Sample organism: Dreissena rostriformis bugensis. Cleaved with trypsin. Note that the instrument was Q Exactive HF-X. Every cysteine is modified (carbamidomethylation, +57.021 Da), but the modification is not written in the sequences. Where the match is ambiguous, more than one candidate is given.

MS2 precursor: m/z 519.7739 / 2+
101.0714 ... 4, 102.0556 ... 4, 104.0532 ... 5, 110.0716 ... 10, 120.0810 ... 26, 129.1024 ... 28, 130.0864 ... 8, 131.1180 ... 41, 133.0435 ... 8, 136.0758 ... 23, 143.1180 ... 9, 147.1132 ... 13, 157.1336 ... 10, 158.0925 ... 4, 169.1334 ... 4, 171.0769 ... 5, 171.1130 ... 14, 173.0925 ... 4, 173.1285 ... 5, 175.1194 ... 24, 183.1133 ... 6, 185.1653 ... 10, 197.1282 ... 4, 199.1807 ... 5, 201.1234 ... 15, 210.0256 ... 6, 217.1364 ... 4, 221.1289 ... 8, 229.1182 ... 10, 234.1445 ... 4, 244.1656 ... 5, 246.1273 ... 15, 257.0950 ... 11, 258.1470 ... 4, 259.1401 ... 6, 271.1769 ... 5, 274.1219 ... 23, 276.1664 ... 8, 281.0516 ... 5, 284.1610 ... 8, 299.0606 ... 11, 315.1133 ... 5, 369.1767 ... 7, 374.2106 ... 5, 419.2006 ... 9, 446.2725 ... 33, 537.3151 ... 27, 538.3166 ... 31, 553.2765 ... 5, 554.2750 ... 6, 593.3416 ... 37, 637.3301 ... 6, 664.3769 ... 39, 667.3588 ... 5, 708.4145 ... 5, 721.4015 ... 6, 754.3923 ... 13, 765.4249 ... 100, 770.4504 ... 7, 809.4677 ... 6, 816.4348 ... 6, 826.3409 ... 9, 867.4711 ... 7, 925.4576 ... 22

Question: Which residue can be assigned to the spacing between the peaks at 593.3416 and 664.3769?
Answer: The gap comes to 71.0353. The residue that fits is alanine (A), residue mass 71.0371.

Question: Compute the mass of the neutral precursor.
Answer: The calculation (m/z − 1.00728) × 2 returns 1037.533 Da.

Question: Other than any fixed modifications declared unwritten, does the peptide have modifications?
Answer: No modification to report.

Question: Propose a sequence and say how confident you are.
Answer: LCTAFGITR
Confidence in the match: confident

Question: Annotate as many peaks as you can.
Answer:
y1 175.1194
y2 276.1664
y4 446.2725
y5 593.3416
y6 664.3769
y7 765.4249
y8 925.4576
b2 274.1219
y1-17 158.0925
y2-17 259.1401
y7-18^2+ 374.2106
a2 246.1273
internal GI-28 143.1180
internal GI 171.1130
internal TA 173.0925
imm(F) 120.0810
imm(C(cam)) 133.0435

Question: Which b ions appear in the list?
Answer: b2.

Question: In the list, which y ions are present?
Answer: y1, y2, y4, y5, y6, y7 and y8.

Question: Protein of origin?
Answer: Trifunctional enzyme subunit beta, mitochondrial (DPMN_081058, A0A9D3Y8A4, Dreissena polymorpha), residues 224 to 232; number of other genes with the same peptide: 1.

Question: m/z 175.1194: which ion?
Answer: The peak at m/z 175.1194 comes from y1, that is, the last residue (R), charge 1+.